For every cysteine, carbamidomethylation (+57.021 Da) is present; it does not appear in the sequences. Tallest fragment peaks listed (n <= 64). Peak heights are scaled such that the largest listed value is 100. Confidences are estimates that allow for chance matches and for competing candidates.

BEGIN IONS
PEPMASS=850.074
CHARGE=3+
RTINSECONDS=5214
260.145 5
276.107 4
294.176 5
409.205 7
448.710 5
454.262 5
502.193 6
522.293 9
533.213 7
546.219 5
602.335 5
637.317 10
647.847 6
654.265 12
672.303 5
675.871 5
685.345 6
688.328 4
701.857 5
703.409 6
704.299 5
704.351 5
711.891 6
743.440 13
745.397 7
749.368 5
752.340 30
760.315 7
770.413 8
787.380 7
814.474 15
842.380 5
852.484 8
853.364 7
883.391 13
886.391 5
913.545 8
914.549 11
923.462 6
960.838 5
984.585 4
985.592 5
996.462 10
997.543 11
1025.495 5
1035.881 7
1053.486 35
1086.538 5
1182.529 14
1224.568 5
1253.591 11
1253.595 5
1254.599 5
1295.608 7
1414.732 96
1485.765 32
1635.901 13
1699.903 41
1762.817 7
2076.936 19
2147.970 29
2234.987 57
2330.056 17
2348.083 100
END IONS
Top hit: TVLSANAEHMAQIEGLMDDIDFK
Estimated confidence: almost certain
Modifications: none
Chemical formula: C109H174N28O38S2
Calculated mass: 2547.1985 Da
Share of listed intensity explained: 47%
Bond coverage: 16 of 22
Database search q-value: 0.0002
Observed mass: 2547.200 Da
Stretches of unproven order: T1-V2, N6-E8, M10-Q12, F22-K23
What each peak is: 2348.083 [y(21)] | 2234.987 [y(20)] | 1053.486 [y(9)] | 752.340 [y(6)] | 2147.970 [y(19)] | 2076.936 [y(18)] | 2330.056 [y(21)-H2O] | 1182.529 [y(10)] | 883.391 [y(7)] | 637.317 [y(5)] | 996.462 [y(8)] | 522.293 [y(4)] | 1295.608 [y(11)] | 409.205 [y(3)] | 1762.817 [y(15)] | 923.462 [b(9)] | 294.176 [y(2)] | 1254.599 [b(12) isotope] | 454.262 [b(5)-H2O] | 1253.595 [b(12)]
Looks chimeric with: ITAPDM(ox)AAVAGAANVAIK, 2+, precursor 850.46. Ions: 743.440 [y(8)] | 814.474 [y(9)] | 913.545 [y(10)] | 984.585 [y(11)] | 1414.732 [y(15)] | 1485.765 [y(16)]

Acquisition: The protease here was trypsin. Data acquired on timsTOF Pro.